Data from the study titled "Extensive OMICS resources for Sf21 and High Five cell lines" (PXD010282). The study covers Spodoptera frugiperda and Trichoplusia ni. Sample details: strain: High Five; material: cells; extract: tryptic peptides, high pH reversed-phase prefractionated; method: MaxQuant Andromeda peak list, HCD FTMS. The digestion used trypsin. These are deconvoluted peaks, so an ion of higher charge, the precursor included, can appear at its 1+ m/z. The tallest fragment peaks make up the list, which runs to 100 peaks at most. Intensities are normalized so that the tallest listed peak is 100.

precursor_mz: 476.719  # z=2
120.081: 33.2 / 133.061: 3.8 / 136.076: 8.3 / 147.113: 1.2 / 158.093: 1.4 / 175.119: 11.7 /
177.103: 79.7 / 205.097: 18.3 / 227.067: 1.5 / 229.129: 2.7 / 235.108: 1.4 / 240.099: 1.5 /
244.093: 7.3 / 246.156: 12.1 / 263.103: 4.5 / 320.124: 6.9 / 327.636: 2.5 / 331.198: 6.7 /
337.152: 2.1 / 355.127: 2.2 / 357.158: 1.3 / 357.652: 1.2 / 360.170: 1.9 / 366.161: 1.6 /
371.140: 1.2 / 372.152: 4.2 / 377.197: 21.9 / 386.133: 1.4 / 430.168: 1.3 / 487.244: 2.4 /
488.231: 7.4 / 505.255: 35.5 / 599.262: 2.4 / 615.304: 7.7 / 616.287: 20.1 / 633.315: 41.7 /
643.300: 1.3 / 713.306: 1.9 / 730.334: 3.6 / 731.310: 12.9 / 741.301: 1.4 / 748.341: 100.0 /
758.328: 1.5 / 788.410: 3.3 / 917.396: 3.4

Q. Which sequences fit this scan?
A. GFDQQMAR - 99%

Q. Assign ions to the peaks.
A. 120.08: imm(F), 158.09: y1-NH3, 175.12: y1, 177.10: a2, 205.10: b2, 229.13: y2-NH3, 235.11: internal FD-CO, 244.09: internal DQ, 246.16: y2, 263.10: internal FD, 320.12: b3, 360.17: y3-NH3, 366.16: y6-NH3(2+), 372.15: internal DQQ, 377.20: y3, 487.24: y4-H2O, 488.23: y4-NH3, 505.26: y4, 616.29: y5-NH3, 633.32: y5, 730.33: y6-H2O, 731.31: y6-NH3, 748.34: y6

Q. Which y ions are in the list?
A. y1, y2, y3, y4, y5 and y6.

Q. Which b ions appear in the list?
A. b2 and b3.

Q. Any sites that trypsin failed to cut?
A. No site was missed.

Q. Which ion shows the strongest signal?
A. Peak at m/z 748.341, assigned y6: the last 6 residues (DQQMAR), charge 1+.